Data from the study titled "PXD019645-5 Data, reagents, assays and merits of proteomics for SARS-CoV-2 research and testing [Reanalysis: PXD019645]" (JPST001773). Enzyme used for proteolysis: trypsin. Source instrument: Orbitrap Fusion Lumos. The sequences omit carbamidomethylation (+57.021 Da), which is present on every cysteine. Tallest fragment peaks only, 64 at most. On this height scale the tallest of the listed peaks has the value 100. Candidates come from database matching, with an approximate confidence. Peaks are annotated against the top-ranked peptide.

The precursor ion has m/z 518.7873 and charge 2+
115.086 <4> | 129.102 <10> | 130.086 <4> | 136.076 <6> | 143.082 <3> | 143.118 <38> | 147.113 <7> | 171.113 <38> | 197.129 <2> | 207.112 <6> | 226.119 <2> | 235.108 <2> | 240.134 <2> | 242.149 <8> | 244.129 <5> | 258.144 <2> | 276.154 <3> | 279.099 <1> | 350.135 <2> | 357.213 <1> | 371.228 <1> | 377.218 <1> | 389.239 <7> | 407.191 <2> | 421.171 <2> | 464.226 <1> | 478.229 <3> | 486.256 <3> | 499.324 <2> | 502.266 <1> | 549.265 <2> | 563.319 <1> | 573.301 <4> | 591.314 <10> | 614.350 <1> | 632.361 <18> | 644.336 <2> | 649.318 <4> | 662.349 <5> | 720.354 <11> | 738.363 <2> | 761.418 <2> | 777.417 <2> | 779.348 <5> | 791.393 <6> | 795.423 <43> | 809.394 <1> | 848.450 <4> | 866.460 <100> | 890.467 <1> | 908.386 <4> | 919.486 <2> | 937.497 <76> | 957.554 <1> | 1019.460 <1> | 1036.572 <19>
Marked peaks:
y1 147.11
y2 276.15
y3 389.24
y5 632.36
y6 795.42
y7 866.46
y8 937.50
b2 171.11
b3 242.15
b7 761.42
b8 890.47
y1-H2O 129.10
y1-NH3 130.09
y2-H2O 258.14
y3-H2O 371.23
y4-H2O 499.32
y5-H2O 614.35
y6-H2O 777.42
y7-H2O 848.45
y8-H2O 919.49
a2 143.12
precursor 1036.57
internal-AA-CO 115.09
internal-AA 143.08
internal-AY-CO 207.11
internal-AY 235.11
internal-DK 244.13
internal-YD 279.10
internal-AYD 350.14
internal-DKL 357.21
internal-YDK 407.19
internal-AAYD 421.17
internal-AYDK 478.23
internal-DKLE 486.26
imm. Y 136.08
Ranking:
1. VAAYDKLEK (99%)
Mods: none; Formula: C47H77N11O15; Theoretical neutral mass: 1035.5601 Da; Matched intensity: 86%; Measured neutral mass: 1035.560 Da